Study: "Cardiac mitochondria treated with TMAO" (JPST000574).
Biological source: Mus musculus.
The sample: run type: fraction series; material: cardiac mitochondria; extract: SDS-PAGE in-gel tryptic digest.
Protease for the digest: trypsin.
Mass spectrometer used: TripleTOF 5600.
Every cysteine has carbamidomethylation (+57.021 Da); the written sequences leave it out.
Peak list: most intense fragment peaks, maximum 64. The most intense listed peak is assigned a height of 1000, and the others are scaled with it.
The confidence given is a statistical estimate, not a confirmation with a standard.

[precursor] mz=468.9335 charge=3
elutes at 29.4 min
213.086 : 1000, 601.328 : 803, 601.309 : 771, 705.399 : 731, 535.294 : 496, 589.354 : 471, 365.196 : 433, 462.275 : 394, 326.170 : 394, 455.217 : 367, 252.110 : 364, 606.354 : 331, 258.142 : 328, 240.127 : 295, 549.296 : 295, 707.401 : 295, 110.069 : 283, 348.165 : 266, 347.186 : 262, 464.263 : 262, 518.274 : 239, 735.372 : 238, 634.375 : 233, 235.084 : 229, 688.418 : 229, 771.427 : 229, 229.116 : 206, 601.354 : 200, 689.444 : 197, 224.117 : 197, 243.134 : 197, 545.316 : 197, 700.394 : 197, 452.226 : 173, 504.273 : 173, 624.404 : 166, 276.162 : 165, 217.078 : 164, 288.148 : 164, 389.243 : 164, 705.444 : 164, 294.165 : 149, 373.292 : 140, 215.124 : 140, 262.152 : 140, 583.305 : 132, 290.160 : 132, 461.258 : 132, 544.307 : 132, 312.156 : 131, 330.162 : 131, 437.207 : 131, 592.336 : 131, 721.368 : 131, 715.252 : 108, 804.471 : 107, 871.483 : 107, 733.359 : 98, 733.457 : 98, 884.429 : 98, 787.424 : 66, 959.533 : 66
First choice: LNHVAVAVPDLEK
Confidence in the match: high, 99%
Molecular formula: C63H105N17O19; Calculated mass: 1403.7773 Da; Error: +1.0 ppm; Share of listed intensity explained: 43%; Backbone bonds with an ion: 9 of 12; From protein: Methylmalonyl-CoA epimerase, mitochondrial (Mcee, Q9D1I5); Species: Mus musculus; Observed mass: 1403.779 Da; Order not shown by the fragments: L1-H3, E12-K13
Annotation:
213.086 : 1000 = ?, 601.328 : 803 = y5, 601.309 : 771 = ?, 705.399 : 731 = b7, 535.294 : 496 = b5, 589.354 : 471 = ?, 365.196 : 433 = b3, 462.275 : 394 = y9-H2O++, 326.170 : 394 = ?, 455.217 : 367 = internal PDLE, 252.110 : 364 = ?, 606.354 : 331 = ?, 258.142 : 328 = y2-H2O, 240.127 : 295 = ?, 549.296 : 295 = ?, 707.401 : 295 = ?, 110.069 : 283 = H immonium, 348.165 : 266 = b3-NH3, 347.186 : 262 = b3-H2O, 464.263 : 262 = b4, 518.274 : 239 = b5-NH3, 735.372 : 238 = ?, 634.375 : 233 = b6, 235.084 : 229 = ?, 688.418 : 229 = ?, 771.427 : 229 = y7, 229.116 : 206 = ?, 601.354 : 200 = ?, 689.444 : 197 = ?, 224.117 : 197 = b4-NH3++, 243.134 : 197 = ?, 545.316 : 197 = ?, 700.394 : 197 = y6, 452.226 : 173 = ?, 504.273 : 173 = y4, 624.404 : 166 = ?, 276.162 : 165 = y2, 217.078 : 164 = ?, 288.148 : 164 = ?, 389.243 : 164 = y3, 705.444 : 164 = ?, 294.165 : 149 = ?, 373.292 : 140 = ?, 215.124 : 140 = ?, 262.152 : 140 = ?, 583.305 : 132 = y5-H2O, 290.160 : 132 = ?, 461.258 : 132 = ?, 544.307 : 132 = ?, 312.156 : 131 = internal VPD, 330.162 : 131 = ?, 437.207 : 131 = ?, 592.336 : 131 = ?, 721.368 : 131 = ?, 715.252 : 108 = ?, 804.471 : 107 = b8, 871.483 : 107 = ?, 733.359 : 98 = ?, 733.457 : 98 = ?, 884.429 : 98 = ?, 787.424 : 66 = ?, 959.533 : 66 = ?